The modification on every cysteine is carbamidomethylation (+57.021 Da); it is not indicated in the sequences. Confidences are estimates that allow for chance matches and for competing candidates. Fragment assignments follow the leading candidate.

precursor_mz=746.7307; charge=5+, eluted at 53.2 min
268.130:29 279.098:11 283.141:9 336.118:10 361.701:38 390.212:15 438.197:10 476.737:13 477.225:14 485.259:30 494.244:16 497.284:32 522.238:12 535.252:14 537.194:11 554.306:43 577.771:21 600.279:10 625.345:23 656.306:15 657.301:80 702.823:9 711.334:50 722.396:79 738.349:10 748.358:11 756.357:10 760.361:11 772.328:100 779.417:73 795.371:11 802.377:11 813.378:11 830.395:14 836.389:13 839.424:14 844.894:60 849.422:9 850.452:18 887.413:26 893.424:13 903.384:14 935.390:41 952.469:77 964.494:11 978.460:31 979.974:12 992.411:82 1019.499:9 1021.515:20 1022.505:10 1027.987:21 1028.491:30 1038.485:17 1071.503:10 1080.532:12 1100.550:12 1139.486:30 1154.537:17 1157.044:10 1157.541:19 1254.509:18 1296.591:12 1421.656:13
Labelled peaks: y3 +FYR (485.259), y4 +D (600.279), y5 +G (657.301), y6 +D (772.328), y7 +Y (935.390), y8 +G (992.411), y9 +F (1139.486), y10 +D (1254.509), b3 +GPQ (283.141), b5 +GH (477.225), b9 (830.395), b10 +G (887.413), b13 +PP[Oxidation]G (1154.537), b13++ (577.771), b16 +PP[Oxidation]G (1421.656), b16++ (711.334), b19++ +PP[Oxidation]G (844.894), b20++ +P (893.424), b22++ +P[Oxidation]G (978.460), b23++ +V (1027.987), b24++ +S (1071.503), b27++ +GGG (1157.044), b16-NH3++ (702.823), b19-NH3++ (836.389), int GPP[Oxidation] (268.130), int YD (279.098), int GYD (336.118), int P[Oxidation]GPP[Oxidation]G (438.197), int PP[Oxidation]GPP[Oxidation]G (535.252), b23++ isotope (1028.491), b27++ isotope (1157.541)
Likeliest peptide: GPQGHQGPAGPP[Oxidation]GPP[Oxidation]GPP[Oxidation]GPP[Oxidation]GVSGGGYDFGYDGDFYR 0.60 or none of these 0.40
Measured neutral mass: 3728.617 Da

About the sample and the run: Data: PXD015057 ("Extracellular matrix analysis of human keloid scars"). The sample analysed here came from Homo sapiens. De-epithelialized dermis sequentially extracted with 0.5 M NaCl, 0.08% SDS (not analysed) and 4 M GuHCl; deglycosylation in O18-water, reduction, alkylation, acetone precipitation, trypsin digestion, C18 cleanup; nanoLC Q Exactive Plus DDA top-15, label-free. Conditions of this sample: material: dermis (de-epithelialized skin); extract: 4 M guanidine hydrochloride (integral ECM fraction). Proteolysis was carried out with trypsin.